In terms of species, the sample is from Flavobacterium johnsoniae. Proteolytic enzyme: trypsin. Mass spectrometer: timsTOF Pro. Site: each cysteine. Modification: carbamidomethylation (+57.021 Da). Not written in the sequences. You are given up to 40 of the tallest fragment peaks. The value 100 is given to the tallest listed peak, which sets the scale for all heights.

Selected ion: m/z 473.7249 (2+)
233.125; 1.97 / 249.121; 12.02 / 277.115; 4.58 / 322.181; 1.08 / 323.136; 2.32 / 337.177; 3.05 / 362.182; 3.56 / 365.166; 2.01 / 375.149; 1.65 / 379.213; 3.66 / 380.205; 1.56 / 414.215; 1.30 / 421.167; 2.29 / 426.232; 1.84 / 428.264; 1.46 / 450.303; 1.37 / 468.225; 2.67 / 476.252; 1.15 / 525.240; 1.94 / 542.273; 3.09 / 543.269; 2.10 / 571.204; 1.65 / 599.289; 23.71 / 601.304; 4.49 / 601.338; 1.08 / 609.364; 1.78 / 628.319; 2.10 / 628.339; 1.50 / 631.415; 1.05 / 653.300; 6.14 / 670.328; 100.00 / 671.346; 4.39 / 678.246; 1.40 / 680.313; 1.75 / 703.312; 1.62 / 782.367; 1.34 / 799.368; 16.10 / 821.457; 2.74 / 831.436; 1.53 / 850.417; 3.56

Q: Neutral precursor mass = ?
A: Applying (m/z − 1.00728) × 2 yields 945.435 Da.

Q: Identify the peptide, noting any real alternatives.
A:
#1 FEAGYGFR	0.99

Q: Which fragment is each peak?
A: y2 = 322.181; y3 = 379.213; y4 = 542.273; y5 = 599.289; y6 = 670.328; y7 = 799.368; b2 = 277.115; y3-NH3 = 362.182; y4-NH3 = 525.240; y6-NH3 = 653.300; a2 = 249.121; internal EAGY = 421.167

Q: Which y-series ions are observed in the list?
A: y2, y3, y4, y5, y6 and y7.

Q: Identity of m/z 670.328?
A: m/z 670.328 is assigned as y6, that is, the last 6 residues (AGYGFR), charge 1+.